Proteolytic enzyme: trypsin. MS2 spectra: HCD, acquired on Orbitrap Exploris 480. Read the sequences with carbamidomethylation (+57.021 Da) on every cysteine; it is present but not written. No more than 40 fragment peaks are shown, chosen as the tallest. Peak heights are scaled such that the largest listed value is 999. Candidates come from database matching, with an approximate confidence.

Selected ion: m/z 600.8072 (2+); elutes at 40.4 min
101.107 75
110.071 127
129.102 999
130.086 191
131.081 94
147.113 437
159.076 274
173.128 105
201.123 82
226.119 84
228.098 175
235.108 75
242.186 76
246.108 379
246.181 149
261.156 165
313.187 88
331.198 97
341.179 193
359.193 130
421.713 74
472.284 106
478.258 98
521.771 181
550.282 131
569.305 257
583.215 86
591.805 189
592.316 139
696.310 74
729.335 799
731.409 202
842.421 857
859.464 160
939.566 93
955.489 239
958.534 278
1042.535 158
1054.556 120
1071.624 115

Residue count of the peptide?
A total of 11 residues.

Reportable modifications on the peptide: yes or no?
The answer is no.

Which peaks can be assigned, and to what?
101.107 -> K immonium; 110.071 -> H immonium; 129.102 -> y1-H2O; 130.086 -> y1-NH3; 131.081 -> a2; 147.113 -> y1; 159.076 -> b2; 173.128 -> int. SL-CO; 201.123 -> int. SL; 228.098 -> b3-H2O; 246.108 -> b3; 246.181 -> y2; 331.198 -> a4; 341.179 -> b4-H2O; 359.193 -> b4; 421.713 -> y7++; 478.258 -> y8++; 521.771 -> y9++; 550.282 -> y10++; 569.305 -> y5; 591.805 -> parent-H2O++; 729.335 -> y6; 842.421 -> y7; 1042.535 -> y9

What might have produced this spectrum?
TGSLLCGHEVK (0.99)
Probable second peptide in the scan: KLVQGGGVSLNK, charge 2, m/z 600.36; its peaks: 242.186 -> b2; 261.156 -> y2; 731.409 -> y8; 859.464 -> y9; 939.566 -> b10; 958.534 -> y10